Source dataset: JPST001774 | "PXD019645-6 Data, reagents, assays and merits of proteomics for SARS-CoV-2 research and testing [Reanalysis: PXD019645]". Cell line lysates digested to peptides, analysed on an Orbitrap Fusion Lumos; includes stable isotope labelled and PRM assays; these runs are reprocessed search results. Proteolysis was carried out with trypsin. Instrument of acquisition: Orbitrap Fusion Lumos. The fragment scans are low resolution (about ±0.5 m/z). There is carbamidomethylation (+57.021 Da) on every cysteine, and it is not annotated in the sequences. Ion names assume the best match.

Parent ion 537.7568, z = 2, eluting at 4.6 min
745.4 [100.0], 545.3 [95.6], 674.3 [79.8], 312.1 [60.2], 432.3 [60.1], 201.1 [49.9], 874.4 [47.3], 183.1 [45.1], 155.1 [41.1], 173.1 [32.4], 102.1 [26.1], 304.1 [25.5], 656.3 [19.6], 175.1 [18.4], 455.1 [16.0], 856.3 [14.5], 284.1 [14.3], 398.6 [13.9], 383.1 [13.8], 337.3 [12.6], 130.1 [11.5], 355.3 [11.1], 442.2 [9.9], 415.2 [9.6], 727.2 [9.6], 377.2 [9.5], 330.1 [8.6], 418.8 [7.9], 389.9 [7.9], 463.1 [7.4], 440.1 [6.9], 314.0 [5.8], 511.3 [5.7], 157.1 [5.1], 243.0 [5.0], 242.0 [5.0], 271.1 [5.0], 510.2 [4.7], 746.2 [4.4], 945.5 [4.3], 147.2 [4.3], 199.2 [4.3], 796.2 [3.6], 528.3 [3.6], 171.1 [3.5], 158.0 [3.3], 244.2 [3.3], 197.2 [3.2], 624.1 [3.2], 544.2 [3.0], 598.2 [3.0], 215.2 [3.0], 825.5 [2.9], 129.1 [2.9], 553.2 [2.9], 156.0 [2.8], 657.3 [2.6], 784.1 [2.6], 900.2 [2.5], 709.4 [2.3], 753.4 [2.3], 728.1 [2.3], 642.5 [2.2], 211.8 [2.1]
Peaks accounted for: a1 (102.1); y1-18 (157.1); a2 (173.1); y1 (175.1); b2-18 (183.1); b2 (201.1); y2 (304.1); b3-18 (312.1); b3 (330.1); b4-18 (383.1); y3-17 (415.2); y3 (432.3); y4-17 (528.3); y4 (545.3); y5-18 (656.3); y5 (674.3); y6 (745.4); y6 M+1 (746.2); b7-18 (753.4); y7 (874.4); y8 (945.5)
Proposed peptide: EAEAELQER, probability 99%
Modifications: none | Elemental formula: C43H71N13O19 | Share of listed intensity explained: 71% | Cleavages seen: 8 of 8 | Order not shown by the fragments: none